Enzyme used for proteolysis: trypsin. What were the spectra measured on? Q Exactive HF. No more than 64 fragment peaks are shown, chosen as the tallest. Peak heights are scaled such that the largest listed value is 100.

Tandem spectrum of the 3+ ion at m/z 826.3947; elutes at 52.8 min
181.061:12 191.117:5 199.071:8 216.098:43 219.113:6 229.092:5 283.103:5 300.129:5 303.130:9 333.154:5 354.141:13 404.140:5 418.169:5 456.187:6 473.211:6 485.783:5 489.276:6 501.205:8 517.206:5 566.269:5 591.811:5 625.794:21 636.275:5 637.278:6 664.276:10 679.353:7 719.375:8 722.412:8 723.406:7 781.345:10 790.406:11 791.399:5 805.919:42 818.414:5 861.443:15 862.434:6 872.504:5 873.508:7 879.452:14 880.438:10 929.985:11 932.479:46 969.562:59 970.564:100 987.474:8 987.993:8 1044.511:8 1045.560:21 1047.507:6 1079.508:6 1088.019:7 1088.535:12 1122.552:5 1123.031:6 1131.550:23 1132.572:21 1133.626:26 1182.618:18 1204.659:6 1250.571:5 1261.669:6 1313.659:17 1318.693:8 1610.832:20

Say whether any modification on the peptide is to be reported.
No, nothing to report.

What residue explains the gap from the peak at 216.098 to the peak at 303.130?
For a gap of 87.032, the match is serine (S), with residue mass 87.032.

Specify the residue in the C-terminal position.
R = arginine.

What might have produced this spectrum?
SQSSNDTFPTVMHIAAATEINSR
How sure: secure

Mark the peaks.
199.07 is b2-NH3+, 216.10 is b2+, 303.13 is b3+, 404.14 is int. SSND, 489.28 is y4+, 591.81 is y11++, 719.38 is y6+, 790.41 is y7+, 805.92 is y15++, 861.44 is y8+, 879.45 is y16++, 929.99 is y17++, 932.48 is y9+, 1044.51 is y19++, 1045.56 is y10+, 1079.51 is y20-NH3++, 1088.02 is y20++, 1122.55 is y21-H2O++, 1123.03 is y21-NH3++, 1131.55 is y21++, 1182.62 is y11+, 1313.66 is y12+, 1610.83 is y15+

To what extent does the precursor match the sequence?
Calc. m/z 826.3957, error -1.2 ppm.